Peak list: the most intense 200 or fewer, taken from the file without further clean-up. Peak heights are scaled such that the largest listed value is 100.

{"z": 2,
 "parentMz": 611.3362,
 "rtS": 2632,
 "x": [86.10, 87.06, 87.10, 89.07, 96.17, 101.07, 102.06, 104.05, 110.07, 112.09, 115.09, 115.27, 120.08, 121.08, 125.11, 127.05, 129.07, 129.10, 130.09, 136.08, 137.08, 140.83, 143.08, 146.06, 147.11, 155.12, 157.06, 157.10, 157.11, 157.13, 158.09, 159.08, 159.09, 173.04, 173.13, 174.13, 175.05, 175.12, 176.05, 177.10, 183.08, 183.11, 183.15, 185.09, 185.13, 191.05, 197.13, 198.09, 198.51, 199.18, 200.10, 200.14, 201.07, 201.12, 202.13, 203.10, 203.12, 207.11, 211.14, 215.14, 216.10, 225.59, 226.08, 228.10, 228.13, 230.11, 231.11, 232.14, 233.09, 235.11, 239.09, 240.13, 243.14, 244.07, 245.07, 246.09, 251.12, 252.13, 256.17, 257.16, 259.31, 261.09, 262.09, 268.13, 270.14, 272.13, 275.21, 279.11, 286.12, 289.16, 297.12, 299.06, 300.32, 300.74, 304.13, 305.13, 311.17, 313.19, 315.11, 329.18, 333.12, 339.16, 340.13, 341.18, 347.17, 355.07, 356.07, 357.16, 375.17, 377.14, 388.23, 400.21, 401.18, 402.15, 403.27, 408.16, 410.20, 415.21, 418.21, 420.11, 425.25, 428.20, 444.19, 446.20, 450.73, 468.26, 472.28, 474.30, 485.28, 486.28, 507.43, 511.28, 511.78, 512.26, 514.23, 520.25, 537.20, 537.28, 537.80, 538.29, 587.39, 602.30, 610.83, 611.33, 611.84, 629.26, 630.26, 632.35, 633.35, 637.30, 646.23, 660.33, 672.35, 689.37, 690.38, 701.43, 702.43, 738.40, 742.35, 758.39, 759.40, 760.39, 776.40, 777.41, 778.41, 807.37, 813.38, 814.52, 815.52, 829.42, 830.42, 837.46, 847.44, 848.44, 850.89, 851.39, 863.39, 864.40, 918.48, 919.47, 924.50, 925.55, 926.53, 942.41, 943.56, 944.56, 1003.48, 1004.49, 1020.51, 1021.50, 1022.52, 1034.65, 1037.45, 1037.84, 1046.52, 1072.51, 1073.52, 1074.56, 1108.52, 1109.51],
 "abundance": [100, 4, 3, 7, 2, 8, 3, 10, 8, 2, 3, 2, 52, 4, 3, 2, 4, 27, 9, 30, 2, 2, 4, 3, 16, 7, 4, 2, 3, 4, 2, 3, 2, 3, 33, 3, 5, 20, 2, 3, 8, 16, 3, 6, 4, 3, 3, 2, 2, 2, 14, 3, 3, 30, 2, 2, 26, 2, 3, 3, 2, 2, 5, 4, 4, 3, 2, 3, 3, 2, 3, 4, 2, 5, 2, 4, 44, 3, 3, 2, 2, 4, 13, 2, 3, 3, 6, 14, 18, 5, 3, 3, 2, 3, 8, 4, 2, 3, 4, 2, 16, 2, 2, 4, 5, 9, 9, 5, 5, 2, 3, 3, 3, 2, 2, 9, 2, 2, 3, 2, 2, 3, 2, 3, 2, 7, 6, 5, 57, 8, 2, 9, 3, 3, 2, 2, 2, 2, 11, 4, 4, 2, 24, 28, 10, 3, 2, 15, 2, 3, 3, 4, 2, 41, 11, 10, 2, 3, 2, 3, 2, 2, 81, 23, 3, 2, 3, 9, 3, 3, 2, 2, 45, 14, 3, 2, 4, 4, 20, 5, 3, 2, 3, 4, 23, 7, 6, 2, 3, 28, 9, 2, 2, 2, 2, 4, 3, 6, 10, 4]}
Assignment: FMELNLAQKK (0.99)
Modified residues: none; Monoisotopic mass: 1220.6587 Da; Precursor mass error: -0.7 ppm; Bonds covered: 9 of 9; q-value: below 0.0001; Neutral mass: 1220.658 Da
Annotated peaks: immonium L/I 86.10, immonium F 120.08, a2 251.12, y1-H2O 129.10, y8 943.56, y1 147.11, b2 279.11, y9^2 537.80, y6 701.43, immonium M 104.05, y7 814.52, b3 408.16, y1-NH3 130.09, immonium Q 101.07, y8 iso1 944.56, y8^2 472.28, y2 275.21, y4 474.30, b9^2 538.29, y5 587.39, immonium N 87.06, immonium F iso1 121.08, y8-NH3 926.53, immonium E 102.06, immonium L/I iso1 87.10, y7 iso1 815.52, int. LAQ 313.19, y3 403.27, y6 iso1 702.43, y8-H2O 925.55

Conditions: Sample species: Homo sapiens. Sample details: strain: HEK293; material: cell lysate; extract: GFP-Trap affinity pull-down. Peptides were produced with trypsin as the protease. Acquisition: HCD on Q Exactive HF-X.